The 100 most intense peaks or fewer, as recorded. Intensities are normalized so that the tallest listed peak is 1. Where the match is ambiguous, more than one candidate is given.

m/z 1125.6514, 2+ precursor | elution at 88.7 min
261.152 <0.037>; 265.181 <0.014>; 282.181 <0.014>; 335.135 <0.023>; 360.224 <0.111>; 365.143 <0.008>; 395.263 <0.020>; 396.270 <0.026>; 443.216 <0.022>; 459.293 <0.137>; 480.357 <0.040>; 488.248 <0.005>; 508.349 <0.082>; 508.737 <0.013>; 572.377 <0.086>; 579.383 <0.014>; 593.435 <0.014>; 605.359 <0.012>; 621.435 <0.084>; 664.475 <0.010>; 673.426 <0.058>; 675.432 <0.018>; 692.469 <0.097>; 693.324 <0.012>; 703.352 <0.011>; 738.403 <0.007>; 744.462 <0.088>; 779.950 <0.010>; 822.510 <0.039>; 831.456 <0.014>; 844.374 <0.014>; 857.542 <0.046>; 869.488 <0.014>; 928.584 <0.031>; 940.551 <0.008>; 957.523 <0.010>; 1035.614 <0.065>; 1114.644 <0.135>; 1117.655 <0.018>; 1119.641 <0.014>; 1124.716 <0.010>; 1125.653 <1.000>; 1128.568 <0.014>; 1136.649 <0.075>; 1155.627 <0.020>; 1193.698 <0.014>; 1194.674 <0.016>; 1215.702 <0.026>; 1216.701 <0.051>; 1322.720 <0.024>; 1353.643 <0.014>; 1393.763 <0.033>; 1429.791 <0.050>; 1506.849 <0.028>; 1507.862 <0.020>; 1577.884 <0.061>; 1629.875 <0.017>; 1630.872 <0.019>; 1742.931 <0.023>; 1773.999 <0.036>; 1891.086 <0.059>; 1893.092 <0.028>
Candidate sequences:
1. APLLIIAEDVTGEALATLVVNK (almost certain, 98%)
Formula: C102H176N24O32 | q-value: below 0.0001 | Neutral mass: 2249.288 Da | Order not shown by the fragments: A1-L3, D9-V10, N21-K22
Assignments:
261.152: y2+
282.181: b3+
360.224: y3+
395.263: b4+
459.293: y4+
480.357: a5+
508.349: b5+
572.377: y5+
593.435: a6+
621.435: b6+
664.475: a7+
673.426: y6+
692.469: b7+
744.462: y7+
857.542: y8+
928.584: y9+
1035.614: b10+
1114.644: y11+
1125.653: precursor++
1136.649: b11+
1193.698: b12+
1215.702: y12+
1322.720: b13+
1393.763: b14+
1429.791: y14+
1506.849: b15+
1507.862: b15+ 13C
1577.884: b16+
1629.875: y16+
1630.872: y16+ 13C
1742.931: y17+
1773.999: b18-H2O+
1891.086: b19+

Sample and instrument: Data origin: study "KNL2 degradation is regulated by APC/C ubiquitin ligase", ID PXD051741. Origin (species): Arabidopsis thaliana. The sample: extract: IgG bead affinity purification, in-gel tryptic digest. The sample was digested using trypsin. MS instrument: maXis.